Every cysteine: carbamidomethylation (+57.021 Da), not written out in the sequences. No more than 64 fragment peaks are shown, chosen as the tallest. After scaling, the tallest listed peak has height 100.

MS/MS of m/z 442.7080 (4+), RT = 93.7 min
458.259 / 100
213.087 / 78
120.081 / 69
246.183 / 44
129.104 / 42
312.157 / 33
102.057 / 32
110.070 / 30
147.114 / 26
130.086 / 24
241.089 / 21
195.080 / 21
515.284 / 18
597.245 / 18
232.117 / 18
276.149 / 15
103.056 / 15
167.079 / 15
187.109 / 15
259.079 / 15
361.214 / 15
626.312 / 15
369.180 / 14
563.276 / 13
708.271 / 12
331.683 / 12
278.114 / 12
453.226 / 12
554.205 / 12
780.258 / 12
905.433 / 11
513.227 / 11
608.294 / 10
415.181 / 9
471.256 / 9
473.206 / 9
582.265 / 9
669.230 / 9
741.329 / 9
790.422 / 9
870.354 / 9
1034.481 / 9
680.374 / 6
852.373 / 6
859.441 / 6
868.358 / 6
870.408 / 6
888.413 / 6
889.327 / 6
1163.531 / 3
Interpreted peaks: 458.259 y4, 213.087 int PD, 120.081 imm(F), 246.183 y2, 129.104 b2^2+, 312.157 int PDV, 102.057 imm(E), 147.114 y1, 130.086 y1-NH3, 515.284 b4, 361.214 y3, 331.683 b5^2+, 453.226 b7^2+, 905.433 b7, 582.265 b9^2+, 790.422 b6, 1034.481 b8, 888.413 b7-NH3, 1163.531 b9
Top hit: KKEEFQDEEM[+15.9949]PDVK, probability 0.99
Molecular formula: C75H118N18O29S
Calculated mass: 1766.8033 Da
Intensity explained: 59%
Cleavages seen: 11 of 13
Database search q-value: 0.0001

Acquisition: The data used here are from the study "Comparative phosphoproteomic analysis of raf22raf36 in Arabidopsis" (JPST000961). Source species: Arabidopsis thaliana. Proteolysis was carried out with trypsin. These spectra were measured on TripleTOF 5600.